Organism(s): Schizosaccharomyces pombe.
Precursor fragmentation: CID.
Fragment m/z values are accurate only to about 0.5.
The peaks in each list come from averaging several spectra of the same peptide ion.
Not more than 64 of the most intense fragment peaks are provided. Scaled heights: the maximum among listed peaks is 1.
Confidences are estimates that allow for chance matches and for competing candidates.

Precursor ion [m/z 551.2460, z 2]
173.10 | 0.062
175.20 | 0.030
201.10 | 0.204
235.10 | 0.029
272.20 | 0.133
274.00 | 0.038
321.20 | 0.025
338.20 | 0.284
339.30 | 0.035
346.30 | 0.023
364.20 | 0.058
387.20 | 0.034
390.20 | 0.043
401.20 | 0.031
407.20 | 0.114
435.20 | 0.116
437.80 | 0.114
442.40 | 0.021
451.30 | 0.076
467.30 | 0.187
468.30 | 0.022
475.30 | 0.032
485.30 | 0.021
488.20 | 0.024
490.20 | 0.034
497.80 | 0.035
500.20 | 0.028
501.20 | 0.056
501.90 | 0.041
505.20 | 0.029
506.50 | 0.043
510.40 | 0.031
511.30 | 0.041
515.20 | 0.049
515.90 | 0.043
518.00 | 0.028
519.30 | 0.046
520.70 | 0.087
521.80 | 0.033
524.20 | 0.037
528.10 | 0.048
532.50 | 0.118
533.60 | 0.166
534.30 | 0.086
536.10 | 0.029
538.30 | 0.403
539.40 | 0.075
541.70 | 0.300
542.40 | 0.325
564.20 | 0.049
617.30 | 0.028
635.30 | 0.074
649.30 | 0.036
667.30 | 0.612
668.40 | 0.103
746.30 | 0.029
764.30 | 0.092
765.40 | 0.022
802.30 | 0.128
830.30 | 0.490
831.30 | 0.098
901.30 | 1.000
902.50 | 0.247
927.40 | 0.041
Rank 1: AEAYEAEYR
Reliability: 0.99
Elemental formula: C48H68N12O18 | Calculated mass: 1100.4775 Da | Intensity explained: 65% | Protein's organism: Schizosaccharomyces pombe | Residues the ladder does not order: A1-E2
Fragment matches: 173.10 -> a2; 175.20 -> y1; 201.10 -> b2; 272.20 -> b3; 321.20 -> y2-17; 338.20 -> y2; 435.20 -> b4; 467.30 -> y3; 468.30 -> y3 isotope; 538.30 -> y4; 539.40 -> y4 isotope; 542.40 -> precursor-18^2+; 564.20 -> b5; 617.30 -> b6-18; 635.30 -> b6; 649.30 -> y5-18; 667.30 -> y5; 668.40 -> y5 isotope; 746.30 -> b7-18; 764.30 -> b7; 765.40 -> b7 isotope; 830.30 -> y6; 831.30 -> y6 isotope; 901.30 -> y7; 927.40 -> b8